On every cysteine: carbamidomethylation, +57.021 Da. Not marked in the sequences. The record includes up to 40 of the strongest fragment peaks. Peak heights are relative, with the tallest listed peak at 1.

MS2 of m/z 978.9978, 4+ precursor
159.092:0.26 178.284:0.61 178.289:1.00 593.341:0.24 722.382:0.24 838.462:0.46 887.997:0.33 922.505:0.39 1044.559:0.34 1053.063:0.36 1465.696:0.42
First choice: TLQHIETLITHFLQVSWGPVM(+15.99)PANESFQMIEATK
Confidence: 55%
Neutral mass: 3911.962 Da
Matched peaks:
838.462: b(14)(2+)
1465.696: y(13)
922.505: b(16)-H2O(2+)
1053.063: b(18)(2+)
1044.559: b(18)-NH3(2+)
887.997: b(15)(2+)
159.092: imm W
593.341: b(5)
722.382: b(6)

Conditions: Sample origin: Escherichia coli. Experimental condition: run type: fraction series; strain: K12; material: affinity pull-down eluate from cell lysate; genotype: SPA-tagged nusG; treatment: anti-FLAG pull-down, bait NusG; extract: sulfo-SDA crosslinked tryptic peptides, peptide size exclusion fraction; fraction: SEC fraction 05. The protease used was trypsin. Instrument used: Orbitrap Fusion Lumos.